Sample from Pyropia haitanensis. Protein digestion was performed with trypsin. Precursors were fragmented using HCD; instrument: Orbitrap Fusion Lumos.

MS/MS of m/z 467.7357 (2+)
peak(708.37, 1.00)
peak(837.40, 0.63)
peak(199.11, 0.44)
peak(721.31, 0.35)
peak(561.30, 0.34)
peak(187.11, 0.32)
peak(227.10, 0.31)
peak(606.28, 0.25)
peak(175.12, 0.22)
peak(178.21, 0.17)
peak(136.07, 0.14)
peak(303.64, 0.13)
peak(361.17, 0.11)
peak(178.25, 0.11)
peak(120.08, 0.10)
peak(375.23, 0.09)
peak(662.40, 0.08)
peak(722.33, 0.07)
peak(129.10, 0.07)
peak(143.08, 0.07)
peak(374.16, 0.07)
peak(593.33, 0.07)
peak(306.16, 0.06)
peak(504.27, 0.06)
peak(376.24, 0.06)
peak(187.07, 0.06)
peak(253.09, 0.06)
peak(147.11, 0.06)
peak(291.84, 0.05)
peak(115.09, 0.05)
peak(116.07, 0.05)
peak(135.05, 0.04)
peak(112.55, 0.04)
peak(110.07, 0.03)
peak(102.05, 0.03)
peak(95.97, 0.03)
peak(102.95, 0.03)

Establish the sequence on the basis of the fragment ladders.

For precursor m/z 467.7357 and charge 2+: neutral mass 933.457 Da.

Series: y; read from: C-terminus; start: water plus a proton (19.018):
y1 175.12: +156.10 = R
y3 375.23: +200.11 = a gap that may be L/I + S, or T + V (this step gives no order)
y4 504.27: +129.04 = E
y5 561.30: +57.03 = G
y6 708.37: +147.07 = F
y7 837.40: +129.03 = E
From the end of the y ladder to the whole peptide (MH+): 97.06 = P

Reading, N- to C-terminus: PEFGE(200.11 Da)R (unresolved stretches are given as masses).

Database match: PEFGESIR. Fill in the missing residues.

- SI: calculated 200.116, observed 200.11
Total: 933.456 Da calculated, 933.457 Da from the precursor.

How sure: very high, 99%
Identified fragments: 708.37 -> y6 | 837.40 -> y7 | 199.11 -> a2 | 561.30 -> y5 | 227.10 -> b2 | 175.12 -> y1 | 120.08 -> immonium F | 375.23 -> y3 | 504.27 -> y4 | 102.05 -> immonium E